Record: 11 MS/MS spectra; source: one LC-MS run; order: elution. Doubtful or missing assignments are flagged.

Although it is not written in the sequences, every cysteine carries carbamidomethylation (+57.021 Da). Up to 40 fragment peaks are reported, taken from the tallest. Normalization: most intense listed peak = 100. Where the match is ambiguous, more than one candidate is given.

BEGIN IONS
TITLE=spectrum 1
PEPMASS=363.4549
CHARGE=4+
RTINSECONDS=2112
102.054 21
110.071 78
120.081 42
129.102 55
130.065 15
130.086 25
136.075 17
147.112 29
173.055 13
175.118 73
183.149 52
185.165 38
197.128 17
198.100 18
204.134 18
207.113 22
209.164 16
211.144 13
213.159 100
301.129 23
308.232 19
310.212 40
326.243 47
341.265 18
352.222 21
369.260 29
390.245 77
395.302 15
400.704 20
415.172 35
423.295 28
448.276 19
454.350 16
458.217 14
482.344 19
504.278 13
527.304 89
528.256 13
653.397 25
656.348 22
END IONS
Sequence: VLLPIDGSEHSKR (confidence 0.99)
PTMs: none | Elemental formula: C63H107N19O20 | Calculated monoisotopic mass: 1449.7940 Da | Share of listed intensity explained: 57% | Neutral mass: 1449.790 Da
Annotated peaks: y1 175.118; y3 390.245; y4 527.304; y5 656.348; y7²⁺ 400.704; y8²⁺ 458.217; b2 213.159; b3 326.243; b4 423.295; b3-H2O 308.232; a2 185.165; a4 395.302; internal DG 173.055; internal LP-CO 183.149; internal LP 211.144; imm E 102.054; imm H 110.071

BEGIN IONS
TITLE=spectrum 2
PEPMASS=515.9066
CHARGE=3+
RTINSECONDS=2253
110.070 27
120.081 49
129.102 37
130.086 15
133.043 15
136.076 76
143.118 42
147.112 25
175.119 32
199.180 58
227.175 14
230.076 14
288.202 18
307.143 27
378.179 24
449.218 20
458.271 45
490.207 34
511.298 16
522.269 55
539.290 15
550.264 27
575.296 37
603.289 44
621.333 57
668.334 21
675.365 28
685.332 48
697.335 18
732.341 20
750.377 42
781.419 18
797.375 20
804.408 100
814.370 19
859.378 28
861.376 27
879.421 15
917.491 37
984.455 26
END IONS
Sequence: M[Oxidation]REGIEEYSM[Oxidation]LR (confidence 0.99)
PTMs: oxidation on M1 and oxidation on M10 | Elemental formula: C63H104N18O23S2 | Calculated monoisotopic mass: 1544.6963 Da | Share of listed intensity explained: 47% | Protein's organism: Schistosoma mansoni | Neutral mass: 1544.698 Da
Annotated peaks: y1 175.119; y2 288.202; y4 522.269; y5 685.332; y6 814.370; b4 490.207; b5 603.289; b7 861.376; y4-CH4SO 458.271; y5-CH4SO 621.333; y6-CH4SO 750.377; y7-CH4SO 879.421; b5-CH4SO 539.290; b6-CH4SO 668.334; b7-CH4SO 797.375; a5 575.296; imm Y 136.076
Looks chimeric with: VCTHM[Oxidation]GFFTAACK (3+), giving y1 147.112; y2 307.143; y3 378.179; y4 449.218; y5 550.264; y6 697.335

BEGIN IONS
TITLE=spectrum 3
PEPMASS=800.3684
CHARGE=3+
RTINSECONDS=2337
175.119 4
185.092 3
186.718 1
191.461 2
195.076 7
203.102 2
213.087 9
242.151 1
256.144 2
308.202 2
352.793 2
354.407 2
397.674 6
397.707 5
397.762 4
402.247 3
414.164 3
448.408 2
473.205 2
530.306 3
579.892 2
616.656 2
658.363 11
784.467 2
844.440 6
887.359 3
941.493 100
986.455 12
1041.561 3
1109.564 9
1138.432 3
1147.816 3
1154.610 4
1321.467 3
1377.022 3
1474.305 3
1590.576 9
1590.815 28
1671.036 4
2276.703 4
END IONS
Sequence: ETEPSNDNDDKNVPWQQAGVR (confidence 0.90)
PTMs: none | Elemental formula: C99H151N31O39 | Calculated monoisotopic mass: 2398.0785 Da | Share of listed intensity explained: 53% | Protein's organism: Schistosoma mansoni | Neutral mass: 2398.083 Da
Annotated peaks: y1 175.119; y4 402.247; y5 530.306; y6 658.363; y7 844.440; y8 941.493; y10 1154.610; b2-H2O 213.087; a2 203.102; internal PS 185.092; internal PSND 414.164

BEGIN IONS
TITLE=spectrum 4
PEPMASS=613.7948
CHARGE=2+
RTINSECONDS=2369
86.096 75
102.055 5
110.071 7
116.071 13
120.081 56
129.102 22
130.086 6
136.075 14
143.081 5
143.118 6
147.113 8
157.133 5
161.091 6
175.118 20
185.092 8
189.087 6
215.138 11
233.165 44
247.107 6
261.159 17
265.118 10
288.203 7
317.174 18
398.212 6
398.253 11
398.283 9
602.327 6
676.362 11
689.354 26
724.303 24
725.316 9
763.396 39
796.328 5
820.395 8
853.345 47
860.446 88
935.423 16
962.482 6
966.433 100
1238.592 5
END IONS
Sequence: FILENTCSSR (confidence 0.90)
PTMs: only the fixed ones | Elemental formula: C51H83N15O18S | Calculated monoisotopic mass: 1225.5761 Da | Share of listed intensity explained: 49% | Neutral mass: 1225.575 Da
Annotated peaks: y1 175.118; y6 724.303; y7 853.345; y8 966.433; b2 261.159; a2 233.165; imm L/I 86.096; imm E 102.055; imm F 120.081

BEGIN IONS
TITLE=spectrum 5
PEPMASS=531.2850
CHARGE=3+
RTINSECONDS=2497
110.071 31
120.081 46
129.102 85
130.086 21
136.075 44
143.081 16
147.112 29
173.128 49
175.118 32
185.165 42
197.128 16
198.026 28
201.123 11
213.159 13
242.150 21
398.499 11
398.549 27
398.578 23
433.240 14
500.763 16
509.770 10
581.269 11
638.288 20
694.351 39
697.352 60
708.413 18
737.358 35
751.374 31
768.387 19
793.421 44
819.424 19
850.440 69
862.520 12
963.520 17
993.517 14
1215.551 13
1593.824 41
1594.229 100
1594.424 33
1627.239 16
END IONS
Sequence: AAVVNGAQLATYSQAK (confidence 0.90)
PTMs: none | Elemental formula: C69H114N20O23 | Calculated monoisotopic mass: 1590.8366 Da | Share of listed intensity explained: 30% | Protein's organism: Schistosoma mansoni | Neutral mass: 1590.833 Da
Annotated peaks: y1 147.112; y4 433.240; y6 697.352; y7 768.387; b2 143.081; b3 242.150; y1-H2O 129.102; y1-NH3 130.086; y2-NH3 201.123; b8-NH3 694.351; imm Y 136.075

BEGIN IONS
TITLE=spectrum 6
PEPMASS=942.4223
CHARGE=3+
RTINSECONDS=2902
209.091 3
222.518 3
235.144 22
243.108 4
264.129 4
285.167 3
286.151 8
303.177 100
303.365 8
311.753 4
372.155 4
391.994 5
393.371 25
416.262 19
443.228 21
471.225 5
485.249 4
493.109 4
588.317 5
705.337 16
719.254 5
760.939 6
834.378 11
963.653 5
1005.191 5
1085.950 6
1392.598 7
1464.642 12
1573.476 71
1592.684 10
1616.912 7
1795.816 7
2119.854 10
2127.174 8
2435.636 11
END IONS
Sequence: EPYVGNAVSNTTEASNDNKEGYYFR (confidence 0.60)
Neutral mass: 2824.245 Da
Annotated peaks: y3 485.249; y5 705.337; y6 834.378; y11 1392.598; y13 1592.684; b2-H2O 209.091; b3-H2O 372.155; b4-H2O 471.225

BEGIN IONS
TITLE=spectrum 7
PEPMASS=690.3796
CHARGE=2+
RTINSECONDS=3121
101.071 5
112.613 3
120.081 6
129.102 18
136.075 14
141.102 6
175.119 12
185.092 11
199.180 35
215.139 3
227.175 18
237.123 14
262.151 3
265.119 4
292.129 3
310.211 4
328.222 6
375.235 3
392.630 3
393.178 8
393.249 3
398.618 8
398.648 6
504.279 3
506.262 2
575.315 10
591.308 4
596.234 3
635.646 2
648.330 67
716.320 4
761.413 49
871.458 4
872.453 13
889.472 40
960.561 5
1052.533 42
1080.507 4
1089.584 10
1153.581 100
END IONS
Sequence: IITYQIGSELSR (confidence 0.99)
PTMs: none | Elemental formula: C61H102N16O20 | Calculated monoisotopic mass: 1378.7456 Da | Share of listed intensity explained: 82% | Protein's organism: Schistosoma mansoni | Neutral mass: 1378.745 Da
Annotated peaks: y1 175.119; y2 262.151; y3 375.235; y4 504.279; y5 591.308; y6 648.330; y7 761.413; y8 889.472; y9 1052.533; y10 1153.581; b2 227.175; b3 328.222; y8-H2O 871.458; y8-NH3 872.453; b3-H2O 310.211; a2 199.180; internal IT 215.139; internal TY-CO 237.123; internal TY 265.119; internal YQ 292.129; internal TYQ 393.178; internal ITYQ 506.262; imm Q 101.071; imm Y 136.075

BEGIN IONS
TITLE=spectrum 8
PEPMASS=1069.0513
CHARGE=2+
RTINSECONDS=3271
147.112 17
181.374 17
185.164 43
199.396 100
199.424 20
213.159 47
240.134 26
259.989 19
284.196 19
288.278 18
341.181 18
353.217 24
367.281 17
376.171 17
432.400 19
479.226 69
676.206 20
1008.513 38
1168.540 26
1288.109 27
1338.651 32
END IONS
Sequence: VIASVTQTGLCTSQLVACTK (confidence 0.60)
Neutral mass: 2136.088 Da
Annotated peaks: y1 147.112; y4 479.226; b2 213.159; b3 284.196; b4-H2O 353.217; a2 185.164

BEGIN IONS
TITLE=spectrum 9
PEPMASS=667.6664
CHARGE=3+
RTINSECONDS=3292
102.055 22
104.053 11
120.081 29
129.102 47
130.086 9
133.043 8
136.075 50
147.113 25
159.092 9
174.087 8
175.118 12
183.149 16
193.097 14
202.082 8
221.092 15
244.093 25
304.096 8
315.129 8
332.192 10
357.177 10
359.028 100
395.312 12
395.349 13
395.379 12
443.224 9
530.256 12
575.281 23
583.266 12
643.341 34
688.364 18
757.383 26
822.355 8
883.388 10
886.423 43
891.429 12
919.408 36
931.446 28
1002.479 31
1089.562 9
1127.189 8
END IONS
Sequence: KQSDAINELADQLDQANK (confidence 0.99)
PTMs: none | Elemental formula: C82H137N25O33 | Calculated monoisotopic mass: 1999.9811 Da | Share of listed intensity explained: 48% | Neutral mass: 1999.977 Da
Annotated peaks: y1 147.113; y3 332.192; y5 575.281; y6 688.364; y8 931.446; y9 1002.479; b5 530.256; b6 643.341; b7 757.383; b8 886.423; y1-H2O 129.102; y1-NH3 130.086; y4-NH3 443.224; b2-H2O²⁺ 120.081; internal ADQ 315.129; internal INE 357.177; imm E 102.055

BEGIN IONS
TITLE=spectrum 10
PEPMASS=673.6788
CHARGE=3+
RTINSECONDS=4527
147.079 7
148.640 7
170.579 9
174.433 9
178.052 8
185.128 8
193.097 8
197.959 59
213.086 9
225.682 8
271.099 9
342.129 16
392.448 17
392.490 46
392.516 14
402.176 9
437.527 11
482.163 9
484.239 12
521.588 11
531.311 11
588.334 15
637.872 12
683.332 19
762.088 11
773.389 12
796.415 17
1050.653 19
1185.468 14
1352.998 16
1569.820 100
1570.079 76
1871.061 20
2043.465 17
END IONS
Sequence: LALENDLPDEILAQYSSK (confidence 0.60)
Neutral mass: 2018.015 Da
Annotated peaks: y4 484.239; y6 683.332; y7 796.415; b2 185.128

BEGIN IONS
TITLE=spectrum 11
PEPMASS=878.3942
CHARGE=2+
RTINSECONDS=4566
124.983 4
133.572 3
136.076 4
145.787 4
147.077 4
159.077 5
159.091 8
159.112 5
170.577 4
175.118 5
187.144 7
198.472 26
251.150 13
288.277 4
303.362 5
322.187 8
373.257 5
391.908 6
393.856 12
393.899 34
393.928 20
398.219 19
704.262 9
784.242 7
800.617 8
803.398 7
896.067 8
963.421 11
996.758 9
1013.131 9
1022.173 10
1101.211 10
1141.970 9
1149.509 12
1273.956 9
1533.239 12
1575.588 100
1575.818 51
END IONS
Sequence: SASVDFWCWDEVVR (confidence 0.90)
PTMs: only the fixed ones | Elemental formula: C79H110N20O24S | Calculated monoisotopic mass: 1754.7723 Da | Share of listed intensity explained: 11% | Neutral mass: 1754.774 Da
Annotated peaks: y1 175.118; y3 373.257; y6 803.398; y7 963.421; y8 1149.509; b2 159.077; imm W 159.091

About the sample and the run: The sample derives from Schistosoma mansoni. The digest was prepared with trypsin. Instrument of acquisition: Q Exactive HF.